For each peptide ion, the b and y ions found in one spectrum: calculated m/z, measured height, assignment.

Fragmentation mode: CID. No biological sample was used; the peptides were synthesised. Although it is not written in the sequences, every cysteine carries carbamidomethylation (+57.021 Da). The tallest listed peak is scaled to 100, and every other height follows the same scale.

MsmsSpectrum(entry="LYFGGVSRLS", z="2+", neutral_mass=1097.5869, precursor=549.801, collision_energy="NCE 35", mz_array=[219.134,277.155,338.193,375.235,411.727,424.223,440.737,462.267,481.245,493.259,497.279,538.266,561.336,618.357,637.334,675.378,724.366,822.447,880.468,985.510,993.552], intensity_array=[4,32,2,9,28,12,32,32,6,13,78,3,10,19,15,47,7,100,17,3,3], assignment=["y2","b2","y7++","y3","y8++","b3","b8++","y4","b4","y9++","b9++","b5","y5","y6","b6","y7","b7","y8","b8","y9","b9"])

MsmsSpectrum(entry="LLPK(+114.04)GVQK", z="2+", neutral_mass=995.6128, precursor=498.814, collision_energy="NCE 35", mz_array=[227.175,385.730,431.261,442.272,770.452,850.515], intensity_array=[5,100,2,2,22,1], assignment=["b2","y6++","y4","y7++","y6","b7"])

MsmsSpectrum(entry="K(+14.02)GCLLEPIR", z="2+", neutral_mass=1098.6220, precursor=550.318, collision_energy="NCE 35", mz_array=[175.119,200.139,288.203,360.170,385.256,406.720,450.752,473.254,514.298,586.338,627.382,715.381,740.466,812.433,900.497,925.518,957.519], intensity_array=[18,2,1,4,95,4,1,8,18,16,26,100,16,3,15,37,36], assignment=["y1","b2","y2","b3","y3","b7++","y7++","b4","y4","b5","y5","b6","y6","b7","y7","b8","y8"])

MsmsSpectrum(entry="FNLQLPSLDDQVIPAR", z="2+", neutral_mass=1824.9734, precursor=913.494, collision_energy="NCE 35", mz_array=[262.119,343.209,375.203,456.293,457.241,503.261,513.783,555.361,557.299,605.825,616.345,662.367,683.420,713.398,726.396,782.938,798.447,800.430,839.960,1026.558,1028.541,1113.590,1143.568,1210.643,1271.627,1323.727,1370.695,1451.785,1483.779,1564.869,1651.869,1678.912], intensity_array=[1,15,8,9,2,6,1,6,2,5,19,8,12,4,11,27,29,15,10,6,5,6,6,100,5,19,6,8,29,6,5,5], assignment=["b2","y3","b3","y4","y8++","b4","y9++","y5","y10++","y11++","b5","y12++","y6","b6","y13++","y14++","y7","b7","y15++","y9","b9","y10","b10","y11","b11","y12","b12","y13","b13","y14","b15","y15"])

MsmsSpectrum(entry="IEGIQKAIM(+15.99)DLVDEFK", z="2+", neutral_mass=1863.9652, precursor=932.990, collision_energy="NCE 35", mz_array=[294.181,300.155,413.239,423.224,538.251,541.298,558.292,637.319,662.844,669.393,721.882,726.874,740.430,750.403,783.416,786.403,811.927,853.514,859.937,865.430,876.448,1000.550,1012.466,1115.577,1125.550,1196.587,1228.661,1324.682,1327.729,1442.756,1452.740,1571.799,1622.846,1718.867], intensity_array=[16,4,4,20,28,12,4,8,8,12,8,12,20,44,12,12,100,28,8,12,8,20,28,36,28,48,12,40,28,36,12,12,8,8], assignment=["y2","b3","b4","y3","y4","b5","b10++","y5","y11++","b6","b13++","y12++","b7","y6","y13++","b14++","y14++","b8","b15++","y7","y15++","b9","y8","b10","y9","y10","b11","y11","b12","b13","y12","b14","y14","b15"])

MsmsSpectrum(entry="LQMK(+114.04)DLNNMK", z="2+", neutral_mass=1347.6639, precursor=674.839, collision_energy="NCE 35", mz_array=[242.150,278.153,373.190,392.196,488.748,506.239,536.266,554.268,601.786,615.328,618.297,619.323,730.355,734.350,843.439,957.482,976.488,1071.525,1107.529,1202.566], intensity_array=[28,7,8,11,13,22,2,100,6,21,93,35,14,50,13,8,39,7,82,10], assignment=["b2","y2","b3","y3","y7++","y4","b8++","y8++","b9++","b4","y9++","y5","b5","y6","b6","b7","y7","b8","y8","b9"])

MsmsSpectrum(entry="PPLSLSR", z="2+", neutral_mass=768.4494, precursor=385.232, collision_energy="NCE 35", mz_array=[175.119,195.113,262.151,288.179,308.197,336.706,375.235,462.267,508.313,575.351,595.345,672.404], intensity_array=[4,8,2,1,5,100,30,22,1,20,2,45], assignment=["y1","b2","y2","y5++","b3","y6++","y3","y4","b5","y5","b6","y6"])